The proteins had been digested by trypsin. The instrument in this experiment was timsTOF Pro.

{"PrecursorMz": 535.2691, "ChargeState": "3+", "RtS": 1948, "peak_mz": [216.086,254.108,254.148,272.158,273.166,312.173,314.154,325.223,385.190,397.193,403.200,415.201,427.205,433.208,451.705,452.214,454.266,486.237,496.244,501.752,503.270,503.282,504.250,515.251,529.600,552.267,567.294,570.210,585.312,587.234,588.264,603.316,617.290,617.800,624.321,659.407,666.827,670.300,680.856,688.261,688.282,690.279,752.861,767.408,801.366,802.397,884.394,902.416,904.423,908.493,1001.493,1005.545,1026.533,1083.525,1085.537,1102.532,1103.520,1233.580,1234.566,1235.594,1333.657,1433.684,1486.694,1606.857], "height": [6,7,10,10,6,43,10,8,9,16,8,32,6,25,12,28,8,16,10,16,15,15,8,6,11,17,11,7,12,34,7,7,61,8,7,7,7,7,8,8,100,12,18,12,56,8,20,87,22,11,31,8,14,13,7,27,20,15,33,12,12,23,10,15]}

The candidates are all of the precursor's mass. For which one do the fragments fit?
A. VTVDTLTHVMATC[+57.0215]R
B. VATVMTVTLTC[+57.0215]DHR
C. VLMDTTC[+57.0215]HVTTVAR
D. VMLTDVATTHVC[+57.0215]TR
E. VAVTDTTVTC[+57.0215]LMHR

Choose B, VATVMTVTLTC[+57.0215]DHR. The b and y ions that match come to 1 for A, 16 for B, 1 for C, 1 for D and 5 for E.

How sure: 0.99
Fragment annotation: 254.148 b_3-H2O, 272.158 b_3, 312.173 y_2, 403.200 internal ATVM, 427.205 y_3, 433.208 internal TVMT, 451.705 y_7^2, 529.600 precursor-NH3^3, 570.210 y_4-NH3, 585.312 b_6-H2O, 587.234 y_4, 603.316 b_6, 617.290 y_10^2, 666.827 y_11^2, 688.282 y_5, 752.861 y_13^2, 801.366 y_6, 802.397 precursor^2, 884.394 y_7-H2O, 902.416 y_7, 1001.493 y_8, 1102.532 y_9, 1233.580 y_10, 1433.684 y_12, 1486.694 y_13-H2O